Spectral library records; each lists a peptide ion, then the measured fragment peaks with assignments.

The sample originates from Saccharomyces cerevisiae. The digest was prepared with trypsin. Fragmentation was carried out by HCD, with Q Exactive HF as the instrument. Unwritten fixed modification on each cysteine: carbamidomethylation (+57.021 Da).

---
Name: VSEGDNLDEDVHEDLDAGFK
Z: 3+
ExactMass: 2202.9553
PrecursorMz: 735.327
mass: [101.07,102.06,110.07,120.08,129.10,130.09,136.08,143.12,147.11,159.11,169.10,171.11,187.11,189.09,201.12,212.10,217.08,228.13,230.08,233.09,251.10,279.10,351.20,413.21,422.24,516.24,526.31,565.78,587.32,622.82,641.33,745.32,765.38,841.45,894.42,944.92,956.47,1031.48,1055.53,1218.60]
y: [0.09,0.16,0.27,0.35,0.31,0.12,1.00,0.11,0.26,0.20,0.11,0.09,0.22,0.12,0.10,0.08,0.11,0.08,0.11,0.11,0.15,0.26,0.10,0.13,0.26,0.12,0.09,0.08,0.08,0.11,0.10,0.11,0.09,0.10,0.13,0.09,0.19,0.18,0.11,0.10]
ion: [null,"imm E","imm H","imm F","y1-H2O","y1-NH3",null,null,"y1","a2","b2-H2O",null,"b2","internal SE-CO",null,null,"internal SE","internal NL","internal DN",null,null,null,"y3",null,"y4","y9^2+",null,"y10^2+",null,null,null,"y13^2+","y7",null,"y8","y17^2+",null,"y9",null,null]
Conf.: confident, 99%

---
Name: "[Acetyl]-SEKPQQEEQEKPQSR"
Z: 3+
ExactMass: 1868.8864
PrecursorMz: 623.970
mass: [101.07,102.06,129.10,130.05,198.12,213.71,226.12,240.13,241.08,244.13,258.11,308.18,354.18,428.22,483.22,487.26,495.24,501.25,537.94,612.29,615.36,617.97,621.29,629.80,684.83,685.32,724.84,733.35,733.85,740.35,742.36,744.40,806.41,869.39,872.46,997.46,998.44,1001.50,1130.55,1258.59]
y: [0.05,0.14,1.00,0.07,0.04,0.05,0.14,0.27,0.06,0.04,0.05,0.04,0.06,0.04,0.05,0.59,0.04,0.04,0.06,0.08,0.13,0.05,0.06,0.04,0.04,0.09,0.09,0.04,0.09,0.07,0.65,0.10,0.05,0.06,0.09,0.05,0.05,0.07,0.05,0.06]
ion: ["imm Q","a1",null,"b1","internal PQ-CO",null,"internal PQ",null,"b2-H2O","y4^2+","internal QE","y5^2+","internal PQQ","y7-NH3^2+","internal PQQE","y4","y12^3+","y8^2+","y13^3+",null,"y5","precursor-H2O^3+","y10-NH3^2+","y10^2+","y11-H2O^2+","y11-NH3^2+",null,"y12-H2O^2+","y12-NH3^2+","b6","y12^2+","y6","y13^2+","b7","y7",null,"b8","y8","y9","y10"]
Conf.: confident, 99%

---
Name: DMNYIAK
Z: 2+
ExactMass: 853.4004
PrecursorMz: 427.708
mass: [104.05,110.07,120.08,129.10,130.09,131.08,136.08,145.10,147.11,153.07,155.12,159.08,171.08,171.15,175.12,185.16,199.14,200.14,203.12,218.15,219.08,227.14,243.15,250.12,272.16,278.11,322.19,329.20,331.23,391.20,451.23,468.26,485.28,494.30,584.35,608.34,623.28,683.42,697.44,754.32]
y: [0.12,0.12,0.17,0.24,0.10,0.11,0.13,0.07,0.19,0.07,0.28,0.20,0.47,0.11,0.18,0.08,0.09,0.08,0.18,0.21,0.34,0.10,0.16,0.13,0.40,0.17,0.10,0.07,0.08,0.11,0.10,0.09,1.00,0.07,0.16,0.15,0.24,0.08,0.11,0.11]
ion: ["imm M",null,null,"y1-H2O","y1-NH3",null,"imm Y",null,"y1",null,null,null,null,null,null,null,null,"y2-H2O",null,"y2","a2",null,null,null,null,null,null,null,"y3",null,null,null,null,"y4",null,"y5",null,null,null,null]
Conf.: confident, 99%